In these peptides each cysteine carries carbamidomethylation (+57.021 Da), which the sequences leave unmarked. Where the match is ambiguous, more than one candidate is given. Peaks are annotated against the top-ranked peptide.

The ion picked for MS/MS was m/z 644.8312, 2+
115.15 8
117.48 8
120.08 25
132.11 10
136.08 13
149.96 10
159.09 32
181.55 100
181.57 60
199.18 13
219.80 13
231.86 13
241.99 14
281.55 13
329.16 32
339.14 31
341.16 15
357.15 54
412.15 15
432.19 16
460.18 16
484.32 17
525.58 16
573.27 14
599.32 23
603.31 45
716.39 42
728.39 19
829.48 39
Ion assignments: 603.31 y6 | 716.39 y7 +L | 829.48 y8 +L | 460.18 b4 | 573.27 b5 +L | 432.19 a4 | 159.09 immonium W
Likeliest peptide: SDAWLLGLNDGK
Probability correct: 0.90
Also possible: n/a
Modifications: none | Formula: C57H89N15O19 | Calculated monoisotopic mass: 1287.6459 Da | Precursor error: +1.5 ppm | Intensity explained: 28% | Bond coverage: 3 of 11 | Neutral mass: 1287.648 Da

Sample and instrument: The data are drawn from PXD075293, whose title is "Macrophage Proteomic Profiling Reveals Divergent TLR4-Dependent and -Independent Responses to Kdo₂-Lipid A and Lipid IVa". The specimen is from Mus musculus. Sample details: strain: immortalized bone-marrow-derived macrophages (iBMDM); material: cells; genotype: wild type; treatment: Pam3CSK4 priming then transfected Kdo2-lipid A (double stimulation); time: 6 h priming then 24 h transfection. Proteolysis was carried out with trypsin. MS instrument: LTQ Orbitrap Elite | fragmentation: HCD.